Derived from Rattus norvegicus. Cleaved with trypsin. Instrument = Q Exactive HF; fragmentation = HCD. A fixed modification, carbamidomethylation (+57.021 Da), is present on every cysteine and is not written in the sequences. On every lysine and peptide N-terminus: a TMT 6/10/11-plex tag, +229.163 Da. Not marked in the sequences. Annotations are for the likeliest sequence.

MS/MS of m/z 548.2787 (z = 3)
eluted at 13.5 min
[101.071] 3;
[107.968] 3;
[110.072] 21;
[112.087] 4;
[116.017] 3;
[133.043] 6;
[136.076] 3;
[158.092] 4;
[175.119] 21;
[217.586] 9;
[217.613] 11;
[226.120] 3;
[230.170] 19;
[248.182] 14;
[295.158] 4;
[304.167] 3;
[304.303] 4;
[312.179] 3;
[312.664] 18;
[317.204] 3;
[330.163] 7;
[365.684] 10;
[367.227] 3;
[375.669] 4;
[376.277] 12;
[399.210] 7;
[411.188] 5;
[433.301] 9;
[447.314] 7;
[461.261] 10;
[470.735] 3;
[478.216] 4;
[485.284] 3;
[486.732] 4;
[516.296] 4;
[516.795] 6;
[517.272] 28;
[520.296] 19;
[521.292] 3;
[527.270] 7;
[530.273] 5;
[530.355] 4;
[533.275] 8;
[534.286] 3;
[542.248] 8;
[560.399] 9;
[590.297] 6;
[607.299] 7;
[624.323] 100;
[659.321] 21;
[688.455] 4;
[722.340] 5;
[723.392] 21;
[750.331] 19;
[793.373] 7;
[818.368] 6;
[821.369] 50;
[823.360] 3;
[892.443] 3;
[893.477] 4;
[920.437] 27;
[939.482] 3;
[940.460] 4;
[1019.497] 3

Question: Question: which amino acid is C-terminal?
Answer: Arginine [R].

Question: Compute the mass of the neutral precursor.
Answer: 1641.814 Da, i.e. (m/z − 1.00728) × 3.

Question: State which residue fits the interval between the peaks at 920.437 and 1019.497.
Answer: The distance between the peaks is 99.060, which fits the residue mass of valine (V), 99.068.

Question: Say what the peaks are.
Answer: 175.119: y1 +R, 312.179: y2 +H, 399.210: y3 +S, 527.270: y4 +Q, 624.323: y5 +P, 312.664: y5++, 723.392: y6 +V, 317.204: b1 +S, 533.275: b3 +TD, 590.297: b4 +G, 750.331: b5 +C, 821.369: b6 +A, 920.437: b7 +V, 1019.497: b8 +V, 158.092: y1-NH3, 607.299: y5-NH3, 722.340: a5, 793.373: a6, 892.443: a7, 226.120: PQ internal, 101.071: immonium Q, 110.072: immonium H, 112.087: immonium R-NH3, 133.043: immonium C(cam), 230.170: intact tag

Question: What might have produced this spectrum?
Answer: STDGCAVVPQSHR
Conf.: 99%

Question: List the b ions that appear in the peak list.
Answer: b1, b3, b4, b5, b6, b7 and b8.

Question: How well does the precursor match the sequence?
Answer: The expected m/z is 548.2771, making the error +2.8 ppm.